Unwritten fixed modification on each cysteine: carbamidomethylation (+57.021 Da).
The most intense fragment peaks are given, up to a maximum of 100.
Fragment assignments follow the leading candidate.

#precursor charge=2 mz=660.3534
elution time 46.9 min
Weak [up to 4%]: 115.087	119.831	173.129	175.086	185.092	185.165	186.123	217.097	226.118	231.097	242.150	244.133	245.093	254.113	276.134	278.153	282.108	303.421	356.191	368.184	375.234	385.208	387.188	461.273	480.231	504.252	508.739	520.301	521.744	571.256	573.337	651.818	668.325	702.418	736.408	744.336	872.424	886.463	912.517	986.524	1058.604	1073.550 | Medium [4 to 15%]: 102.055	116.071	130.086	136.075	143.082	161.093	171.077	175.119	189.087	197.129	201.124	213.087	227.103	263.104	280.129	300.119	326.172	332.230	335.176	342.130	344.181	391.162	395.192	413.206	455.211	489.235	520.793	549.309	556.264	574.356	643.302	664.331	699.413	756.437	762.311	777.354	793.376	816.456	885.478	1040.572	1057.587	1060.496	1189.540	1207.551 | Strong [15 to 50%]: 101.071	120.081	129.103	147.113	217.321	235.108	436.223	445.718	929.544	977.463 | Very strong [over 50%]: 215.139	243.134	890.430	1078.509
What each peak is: 147.113 [y1+ +K], 332.230 [y3+ +GK], 461.273 [y4+ +E], 574.356 [y5+ +L], 702.418 [y6+ +Q], 816.456 [y7+ +N], 929.544 [y8+ +L], 263.104 [b2+ +DF], 391.162 [b3+ +Q], 504.252 [b4+ +L], 129.103 [y1-H2O+], 130.086 [y1-NH3+], 912.517 [y8-NH3+], 1040.572 [y9-NH3+], 520.301 [y9-H2O++], 520.793 [y9-NH3++], 245.093 [b2-H2O+], 235.108 [a2+], 101.071 [imm. Q], 102.055 [imm. E], 120.081 [imm. F]
Peptide call: DFQLNQLEGKK - 0.99
Modified residues: none | Chemical formula: C58H94N16O19 | Calculated monoisotopic mass: 1318.6881 Da | Backbone bonds with an ion: 8 of 10 | Termini: one end was not made by the enzyme | Residues whose order the peaks leave open: D1-F2, G9-K10

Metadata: The study's record names Homo sapiens and Mus musculus. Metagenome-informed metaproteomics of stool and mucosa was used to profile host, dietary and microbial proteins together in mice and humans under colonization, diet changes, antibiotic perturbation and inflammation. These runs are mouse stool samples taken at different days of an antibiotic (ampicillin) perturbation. The enzyme used for digestion was trypsin. Frag. method: HCD.